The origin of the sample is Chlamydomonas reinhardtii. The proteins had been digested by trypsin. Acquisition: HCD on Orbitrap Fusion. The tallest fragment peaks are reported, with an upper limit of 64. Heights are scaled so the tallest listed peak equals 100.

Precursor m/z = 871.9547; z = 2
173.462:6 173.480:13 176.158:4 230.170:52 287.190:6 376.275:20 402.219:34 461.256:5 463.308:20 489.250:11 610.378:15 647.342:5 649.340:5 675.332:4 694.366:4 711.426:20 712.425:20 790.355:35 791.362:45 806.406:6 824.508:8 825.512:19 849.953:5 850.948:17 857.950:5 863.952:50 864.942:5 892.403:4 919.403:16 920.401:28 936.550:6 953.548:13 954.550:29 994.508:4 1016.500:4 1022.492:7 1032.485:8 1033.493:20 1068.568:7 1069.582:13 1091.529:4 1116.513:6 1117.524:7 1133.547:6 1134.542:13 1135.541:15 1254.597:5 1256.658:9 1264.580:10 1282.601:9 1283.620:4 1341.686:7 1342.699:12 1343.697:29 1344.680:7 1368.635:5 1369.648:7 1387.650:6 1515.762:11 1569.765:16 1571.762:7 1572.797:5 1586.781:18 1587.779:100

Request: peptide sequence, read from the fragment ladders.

For the precursor at m/z 871.9547 in charge state 2+, the neutral mass is 1741.895 Da.

The y ions, taken from the C-terminus, build up from water plus a proton (19.018):
y1 376.275: +357.257 = K(+229.16)
y2 463.308: +87.033 = S
y3 610.378: +147.070 = F
y4 711.426: +101.048 = T
y5 824.508: +113.082 = L/I
y6 953.548: +129.040 = E
y7 1068.568: +115.020 = D
y9 1341.686: +273.118 = a gap (could be C(+57.02) + L/I, or S + W, in either order)
MH+ minus the last y ion: 401.22 = a gap (could be D + G, after taking off the terminal +229.16, in either order)

b fragments, read from the N-terminus, starting with one proton (1.007):
b1 287.190: +286.183 = G with the terminal +229.16
b2 402.219: +115.029 = D
b3 489.250: +87.031 = S
b4 675.332: +186.082 = W
b5 790.355: +115.023 = D
b6 919.403: +129.048 = E
b7 1032.485: +113.082 = L/I
b8 1133.547: +101.062 = T
Interval from the last b ion to the full peptide (MH+ less H2O): 591.34 = unidentified residues

This spectrum was matched to (+229.16)-GDSWDELTFSK(+229.16), which has a computed mass of 1741.893 Da. Telling L from I takes more than these masses.

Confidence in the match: almost certain, 99%
Ions assigned:
m/z 376.275: y1
m/z 463.308: y2
m/z 610.378: y3
m/z 711.426: y4
m/z 824.508: y5
m/z 953.548: y6
m/z 1068.568: y7
m/z 1341.686: y9
m/z 287.190: b1
m/z 402.219: b2
m/z 489.250: b3
m/z 675.332: b4
m/z 790.355: b5
m/z 919.403: b6
m/z 1032.485: b7
m/z 1133.547: b8
m/z 461.256: a3
m/z 230.170: tag ion